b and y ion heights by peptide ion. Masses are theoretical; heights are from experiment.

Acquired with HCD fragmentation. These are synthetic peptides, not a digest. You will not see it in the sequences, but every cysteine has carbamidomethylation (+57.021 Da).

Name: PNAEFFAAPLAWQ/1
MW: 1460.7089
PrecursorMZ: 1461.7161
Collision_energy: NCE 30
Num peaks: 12
212.103 40 b2
283.140 68 b3
333.156 11 y2
412.183 100 b4
559.251 62 b5
614.330 51 y5
685.367 16 y6
706.320 35 b6
777.357 56 b7
848.394 63 b8
1058.531 11 b10
1129.568 11 b11

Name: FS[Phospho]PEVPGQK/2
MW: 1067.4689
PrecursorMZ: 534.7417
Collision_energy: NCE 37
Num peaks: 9
147.113 33 y1
275.171 8 y2
315.074 6 b2
332.193 7 y3
377.708 8 y7++
429.246 100 y4
528.314 24 y5
657.357 6 y6
754.409 7 y7

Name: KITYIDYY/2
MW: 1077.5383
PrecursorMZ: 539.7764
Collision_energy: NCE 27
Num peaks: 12
182.081 100 y1
242.186 5 b2
343.234 8 b3
345.145 32 y2
367.708 1 b6++
460.171 4 y3
506.297 17 b4
573.255 2 y4
619.381 25 b5
734.408 93 b6
736.319 1 y5
897.472 52 b7

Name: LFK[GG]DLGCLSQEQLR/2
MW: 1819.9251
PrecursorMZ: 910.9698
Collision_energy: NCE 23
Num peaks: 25
175.119 10 y1
261.160 3 b2
288.203 8 y2
416.262 12 y3
503.298 36 b3
545.304 15 y4
618.325 20 b4
673.363 12 y5
731.409 31 b5
760.395 40 y6
780.894 100 y12++
788.430 11 b6
854.428 36 y13++
873.479 22 y7
948.461 15 b7
1033.510 21 y8
1061.545 23 b8
1090.531 78 y9
1148.577 10 b9
1203.615 27 y10
1276.635 9 b10
1318.642 49 y11
1405.678 6 b11
1560.780 4 y12
1646.821 8 b13

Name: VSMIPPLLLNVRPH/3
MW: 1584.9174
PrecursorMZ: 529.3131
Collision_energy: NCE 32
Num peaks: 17
156.077 6 y1
187.108 6 b2
253.130 7 y2
318.148 7 b3
409.231 2 y3
431.232 1 b4
481.301 2 y8++
508.299 2 y4
529.827 13 y9++
578.353 100 y10++
622.342 9 y5
735.426 9 y6
738.422 2 b7
848.510 7 y7
961.594 4 y8
1058.647 9 y9
1155.700 5 y10

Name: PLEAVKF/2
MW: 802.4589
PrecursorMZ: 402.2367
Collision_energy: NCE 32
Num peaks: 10
166.086 46 y1
211.144 65 b2
294.181 100 y2
340.187 63 b3
393.250 16 y3
411.224 98 b4
464.287 17 y4
510.292 11 b5
593.329 28 y5
706.413 27 y6

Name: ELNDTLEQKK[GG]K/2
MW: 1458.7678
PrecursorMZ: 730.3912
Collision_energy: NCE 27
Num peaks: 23
147.113 16 y1
243.134 15 b2
357.177 5 b3
389.251 28 y2
472.204 14 b4
494.793 24 y7++
517.346 23 y3
552.306 12 y8++
573.251 15 b5
609.328 100 y9++
645.404 30 y4
657.338 13 b10++
665.870 32 y10++
686.336 6 b6
774.447 51 y5
815.378 6 b7
887.531 41 y6
943.437 3 b8
988.579 48 y7
1071.532 6 b9
1103.605 35 y8
1217.648 36 y9
1313.670 11 b10

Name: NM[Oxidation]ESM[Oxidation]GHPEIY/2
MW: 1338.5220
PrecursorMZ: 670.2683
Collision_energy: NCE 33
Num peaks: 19
182.081 50 y1
262.086 100 b2
295.165 38 y2
391.128 18 b3
410.142 5 b7++
424.208 2 y3
478.160 6 b4
521.261 69 y4
523.189 25 b9++
579.731 5 b10++
613.247 5 y10++
625.196 2 b5
658.320 6 y5
715.341 17 y6
819.276 14 b7
862.376 14 y7
949.408 46 y8
1045.371 8 b9
1078.451 27 y9

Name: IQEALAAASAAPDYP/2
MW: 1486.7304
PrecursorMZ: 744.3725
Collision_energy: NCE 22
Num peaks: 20
116.071 51 y1
242.150 6 b2
279.134 21 y2
371.193 4 b3
442.230 9 b4
491.214 100 y4
555.314 11 b5
562.251 30 y5
626.351 19 b6
697.388 28 b7
720.320 17 y7
768.425 33 b8
791.357 13 y8
855.457 11 b9
862.394 8 y9
926.494 17 b10
933.431 6 y10
997.531 72 b11
1209.611 10 b13
1372.674 14 b14